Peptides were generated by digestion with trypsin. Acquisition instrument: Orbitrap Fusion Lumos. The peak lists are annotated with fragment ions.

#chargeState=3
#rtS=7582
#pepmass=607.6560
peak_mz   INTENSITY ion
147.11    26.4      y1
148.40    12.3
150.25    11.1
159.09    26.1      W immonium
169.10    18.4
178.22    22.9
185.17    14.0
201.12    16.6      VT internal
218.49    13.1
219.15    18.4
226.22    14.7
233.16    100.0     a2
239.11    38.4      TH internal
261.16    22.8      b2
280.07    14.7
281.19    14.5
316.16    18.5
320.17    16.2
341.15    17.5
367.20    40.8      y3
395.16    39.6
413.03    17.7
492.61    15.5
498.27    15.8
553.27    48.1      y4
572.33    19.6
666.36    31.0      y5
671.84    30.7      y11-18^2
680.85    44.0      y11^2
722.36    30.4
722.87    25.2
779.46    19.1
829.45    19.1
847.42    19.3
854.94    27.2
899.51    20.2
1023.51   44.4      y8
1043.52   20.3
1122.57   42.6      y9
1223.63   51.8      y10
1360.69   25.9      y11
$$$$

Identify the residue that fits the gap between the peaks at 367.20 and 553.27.
Here the gap is 186.07, a match for tryptophan (W) with its residue mass of 186.08.

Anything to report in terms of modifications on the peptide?
Negative.

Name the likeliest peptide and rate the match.
LFVTHTVDELLWGYK, 99%

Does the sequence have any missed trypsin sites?
There are none.

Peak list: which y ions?
y1, y3, y4, y5, y8, y9, y10 and y11.

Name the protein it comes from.
Lysosome membrane protein 2 (SCARB2, Q14108), residues 167 to 181.